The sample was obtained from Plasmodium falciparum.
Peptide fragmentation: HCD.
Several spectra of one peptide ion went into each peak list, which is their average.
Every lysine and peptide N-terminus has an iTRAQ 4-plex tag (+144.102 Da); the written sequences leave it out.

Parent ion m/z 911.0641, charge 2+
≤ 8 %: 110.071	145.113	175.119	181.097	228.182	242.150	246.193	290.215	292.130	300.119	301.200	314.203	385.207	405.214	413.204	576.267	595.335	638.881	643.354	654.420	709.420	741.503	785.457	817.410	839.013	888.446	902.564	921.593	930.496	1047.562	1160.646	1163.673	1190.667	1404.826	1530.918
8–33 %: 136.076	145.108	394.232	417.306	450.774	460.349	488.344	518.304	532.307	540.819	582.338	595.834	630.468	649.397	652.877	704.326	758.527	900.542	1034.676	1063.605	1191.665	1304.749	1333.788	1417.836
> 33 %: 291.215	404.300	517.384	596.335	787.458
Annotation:
596.34 → b8²⁺
291.22 → y1
404.30 → y2
517.38 → y3
787.46 → b5
488.34 → b2
1191.67 → b8
450.77 → b6²⁺
630.47 → y4
532.31 → b7²⁺
900.54 → b6
652.88 → b9²⁺
417.31 → b1
136.08 → immonium Y
1063.61 → b7
1304.75 → b9
145.11 → cleaved tag
1333.79 → y10
1034.68 → y7
460.35 → a2
518.30 → internal LYQI
704.33 → internal PSDLYQ
1417.84 → b10
758.53 → y5
1404.83 → y11
576.27 → internal PSDLY
405.21 → internal LYQ
921.59 → y6
300.12 → internal PSD
292.13 → internal YQ
741.50 → y5-NH3
413.20 → internal PSDL
709.42 → b10²⁺
1163.67 → a8
1530.92 → b11
654.42 → b4-H2O
242.15 → internal QI
Best hit: KAPSDLYQIILK
Posterior probability: 99%
Other candidates: none in contention
PTMs: only the fixed ones | Formula: C77[13C]9H145N18[15N]3O21 | Monoisotopic mass: 1820.1137 Da | Bond coverage: 9 of 11 | Order not shown by the fragments: P3-D5